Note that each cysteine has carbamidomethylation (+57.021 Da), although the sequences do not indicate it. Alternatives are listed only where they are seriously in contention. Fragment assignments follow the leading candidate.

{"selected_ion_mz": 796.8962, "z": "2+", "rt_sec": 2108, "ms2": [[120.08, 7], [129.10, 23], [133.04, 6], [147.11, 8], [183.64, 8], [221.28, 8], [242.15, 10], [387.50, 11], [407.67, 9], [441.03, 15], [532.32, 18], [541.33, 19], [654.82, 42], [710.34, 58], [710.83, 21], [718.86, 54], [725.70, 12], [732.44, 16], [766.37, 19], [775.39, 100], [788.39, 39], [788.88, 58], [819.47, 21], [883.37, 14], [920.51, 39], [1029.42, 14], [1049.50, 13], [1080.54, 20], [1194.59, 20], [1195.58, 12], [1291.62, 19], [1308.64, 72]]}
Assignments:
mz,ion
1308.64,y(11)
788.88,precursor-NH3^2 M+1
710.34,y(12)-NH3^2
718.86,y(12)^2
654.82,y(11)^2
788.39,precursor-NH3^2
920.51,y(8)
129.10,a(1)
819.47,y(7)
1080.54,y(9)
1194.59,y(10)
1291.62,y(11)-NH3
532.32,y(4)
732.44,y(6)
147.11,y(1)
133.04,C(cam) immonium
Peptide: [+43.0058]-LQNNCTSSITRQK, firm, 99%
Mods: carbamylation on the N-terminus | Molecular formula: C62H109N23O24S | Calculated mass: 1591.7737 Da | Protein: Transmembrane protein 120A (TMEM120A, Q9BXJ8) | Residues: 43-55 | Organism: Homo sapiens

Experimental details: The sample was obtained from Homo sapiens. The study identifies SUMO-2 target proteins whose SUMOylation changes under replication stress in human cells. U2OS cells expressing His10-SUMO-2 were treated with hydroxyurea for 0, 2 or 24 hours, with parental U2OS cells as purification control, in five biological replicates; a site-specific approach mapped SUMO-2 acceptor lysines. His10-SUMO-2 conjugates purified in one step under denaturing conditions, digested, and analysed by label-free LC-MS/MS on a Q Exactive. The sample: strain: U2OS; treatment: hydroxyurea; time: 2 h; extract: His10-SUMO-2 conjugate purification (denaturing). The digestion used trypsin. Spectra were acquired by HCD fragmentation.